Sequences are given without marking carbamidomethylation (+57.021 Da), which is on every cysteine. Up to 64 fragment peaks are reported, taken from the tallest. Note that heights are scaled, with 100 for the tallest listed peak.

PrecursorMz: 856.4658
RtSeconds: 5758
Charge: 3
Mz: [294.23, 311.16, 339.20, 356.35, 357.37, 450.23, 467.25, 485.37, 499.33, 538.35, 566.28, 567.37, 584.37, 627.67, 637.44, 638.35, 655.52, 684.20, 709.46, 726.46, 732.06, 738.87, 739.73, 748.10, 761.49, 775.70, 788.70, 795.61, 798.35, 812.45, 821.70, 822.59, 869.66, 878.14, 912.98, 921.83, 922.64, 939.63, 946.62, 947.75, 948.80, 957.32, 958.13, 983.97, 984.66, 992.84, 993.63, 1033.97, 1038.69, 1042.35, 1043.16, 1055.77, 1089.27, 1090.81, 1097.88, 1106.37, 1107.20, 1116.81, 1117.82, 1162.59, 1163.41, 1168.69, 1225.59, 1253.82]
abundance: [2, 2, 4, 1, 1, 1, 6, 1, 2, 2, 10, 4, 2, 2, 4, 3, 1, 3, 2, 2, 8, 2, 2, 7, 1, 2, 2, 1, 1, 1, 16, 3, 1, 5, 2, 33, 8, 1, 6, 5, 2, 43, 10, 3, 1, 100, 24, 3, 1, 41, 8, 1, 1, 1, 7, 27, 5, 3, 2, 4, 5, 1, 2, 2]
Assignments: 339.20 = b3-H2O; 467.25 = b4-H2O; 566.28 = b5-H2O; 637.44 = b6-H2O; 684.20 = y13(2+); 748.10 = y14(2+); 821.70 = y15(2+); 878.14 = y16(2+); 921.83 = y17(2+); 946.62 = y9; 947.75 = y9 isotope; 957.32 = y18(2+); 992.84 = y19(2+); 1042.35 = y20(2+); 1106.37 = y21(2+); 1116.81 = y11; 1117.82 = y11 isotope; 1162.59 = y22(2+)
First choice: ENIQVAASLFQLHGISATNIALEK
Match confidence: 0.99
Chemical formula: C114H187N31O36
Theoretical neutral mass: 2566.3755 Da
Share of listed intensity explained: 69%
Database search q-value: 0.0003
Source protein: P110 membrane protein (p110, Q600G1)
Protein's organism: Mesomycoplasma hyopneumoniae

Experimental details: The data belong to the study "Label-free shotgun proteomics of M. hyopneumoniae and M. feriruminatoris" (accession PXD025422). The study covers Mesomycoplasma hyopneumoniae 232 and Mycoplasma feriruminatoris. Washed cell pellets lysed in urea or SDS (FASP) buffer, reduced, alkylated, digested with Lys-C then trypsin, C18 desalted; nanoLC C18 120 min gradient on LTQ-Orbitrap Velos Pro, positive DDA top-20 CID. Recorded for this sample: strain: 232; material: cells; medium: Hayflick medium without glucose with 0.5% sodium pyruvate; time: 48 h growth. The peptides result from digestion with trypsin. The spectra come from LTQ Orbitrap Velos, and fragmentation was by CID. Fragment tolerance: 0.5 m/z.